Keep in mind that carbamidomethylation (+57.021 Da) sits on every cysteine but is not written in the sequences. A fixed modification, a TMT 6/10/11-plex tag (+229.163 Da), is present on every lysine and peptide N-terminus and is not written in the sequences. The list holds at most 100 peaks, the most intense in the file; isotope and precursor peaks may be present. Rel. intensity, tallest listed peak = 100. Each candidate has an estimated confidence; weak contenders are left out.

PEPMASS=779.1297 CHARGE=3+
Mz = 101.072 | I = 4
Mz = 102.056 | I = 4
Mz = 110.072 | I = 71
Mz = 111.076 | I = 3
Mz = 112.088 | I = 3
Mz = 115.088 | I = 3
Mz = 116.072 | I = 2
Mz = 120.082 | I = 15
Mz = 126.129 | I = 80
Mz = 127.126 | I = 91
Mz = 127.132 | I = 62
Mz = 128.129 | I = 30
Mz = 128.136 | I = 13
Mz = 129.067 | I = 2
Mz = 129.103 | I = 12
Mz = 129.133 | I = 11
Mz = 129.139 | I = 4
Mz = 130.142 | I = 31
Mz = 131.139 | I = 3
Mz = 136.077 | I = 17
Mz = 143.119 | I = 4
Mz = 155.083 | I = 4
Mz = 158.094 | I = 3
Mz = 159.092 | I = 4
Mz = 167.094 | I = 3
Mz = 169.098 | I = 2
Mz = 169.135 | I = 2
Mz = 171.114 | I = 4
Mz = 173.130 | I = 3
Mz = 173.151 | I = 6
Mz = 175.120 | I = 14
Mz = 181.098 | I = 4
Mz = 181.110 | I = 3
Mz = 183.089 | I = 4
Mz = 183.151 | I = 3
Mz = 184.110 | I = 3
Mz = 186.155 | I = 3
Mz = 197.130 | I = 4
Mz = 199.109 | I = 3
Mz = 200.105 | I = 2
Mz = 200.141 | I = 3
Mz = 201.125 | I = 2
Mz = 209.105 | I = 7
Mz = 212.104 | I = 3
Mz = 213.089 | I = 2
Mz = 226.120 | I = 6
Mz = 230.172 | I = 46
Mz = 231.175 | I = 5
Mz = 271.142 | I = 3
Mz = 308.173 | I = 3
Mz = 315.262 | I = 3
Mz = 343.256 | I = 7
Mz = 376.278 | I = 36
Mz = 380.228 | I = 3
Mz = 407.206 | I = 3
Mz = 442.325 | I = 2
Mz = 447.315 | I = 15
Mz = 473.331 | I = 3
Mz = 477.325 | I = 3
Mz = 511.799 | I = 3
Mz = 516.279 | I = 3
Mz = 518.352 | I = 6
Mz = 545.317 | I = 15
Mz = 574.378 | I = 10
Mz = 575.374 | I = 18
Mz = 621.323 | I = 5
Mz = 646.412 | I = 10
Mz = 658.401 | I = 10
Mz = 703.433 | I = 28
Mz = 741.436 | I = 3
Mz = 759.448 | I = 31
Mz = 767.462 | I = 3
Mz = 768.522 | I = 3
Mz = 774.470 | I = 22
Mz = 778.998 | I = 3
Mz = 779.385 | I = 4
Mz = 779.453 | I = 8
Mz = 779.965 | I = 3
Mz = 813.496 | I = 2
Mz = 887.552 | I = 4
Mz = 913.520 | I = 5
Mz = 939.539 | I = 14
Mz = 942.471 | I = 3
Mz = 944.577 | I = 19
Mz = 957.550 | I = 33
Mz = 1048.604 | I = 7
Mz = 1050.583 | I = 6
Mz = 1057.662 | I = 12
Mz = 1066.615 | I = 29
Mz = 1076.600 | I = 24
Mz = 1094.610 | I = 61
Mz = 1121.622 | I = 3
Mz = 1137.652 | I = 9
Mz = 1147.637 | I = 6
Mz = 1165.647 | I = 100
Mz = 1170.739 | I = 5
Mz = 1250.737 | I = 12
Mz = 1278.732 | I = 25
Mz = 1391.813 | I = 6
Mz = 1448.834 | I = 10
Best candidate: LSDITPTHAILGLAGAGAAK, probability 0.99
Modified residues: only the fixed ones; Molecular formula: C99[13C]8H181N25[15N]2O30; Precursor mass error: -0.2 ppm; Cleavages seen: 17 of 19; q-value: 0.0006; Measured neutral mass: 2334.367 Da; Order not fixed by the main ion series: S2-D3, P6-T7
Peaks accounted for: 376.278 y(1) | 447.315 y(2) | 518.352 y(3) | 575.374 y(4) | 646.412 y(5) | 703.433 y(6) | 774.470 y(7) | 887.552 y(8) | 944.577 y(9) | 1057.662 y(10) | 1170.739 y(11) | 343.256 b(1) | 545.317 b(3) | 658.401 b(4) | 759.448 b(5) | 957.550 b(7) | 1094.610 b(8) | 1165.647 b(9) | 1278.732 b(10) | 1391.813 b(11) | 1448.834 b(12) | 741.436 b(5)-H2O | 939.539 b(7)-H2O | 1076.600 b(8)-H2O | 1147.637 b(9)-H2O | 315.262 a(1) | 1066.615 a(8) | 1137.652 a(9) | 1250.737 a(10) | 101.072 internal AG-CO | 129.067 internal AG | 143.119 internal LG-CO | 171.114 internal LG | 181.098 internal TP-H2O | 181.110 internal HA-CO | 199.109 internal TP | 200.105 internal AGA | 209.105 internal HA | 271.142 internal AGAA | 407.206 internal PTHA | 110.072 immonium H | 230.172 intact tag | 126.129 tag reporter | 127.126 tag reporter | 127.132 tag reporter | 128.129 tag reporter | 128.136 tag reporter | 129.133 tag reporter | 129.139 tag reporter | 130.142 tag reporter | 131.139 tag reporter | 111.076 immonium H M+1 | 231.175 intact tag M+1

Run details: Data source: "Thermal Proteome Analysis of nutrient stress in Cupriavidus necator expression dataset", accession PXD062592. The sample was obtained from Cupriavidus necator H16. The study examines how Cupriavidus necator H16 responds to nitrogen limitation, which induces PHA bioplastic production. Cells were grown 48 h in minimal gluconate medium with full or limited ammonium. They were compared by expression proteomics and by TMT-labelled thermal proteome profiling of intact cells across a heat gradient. Sample conditions: strain: H16; material: cells. Proteolytic enzyme: trypsin. Spectra were acquired on Q Exactive. These are deconvoluted peaks, so an ion of higher charge, the precursor included, can appear at its 1+ m/z.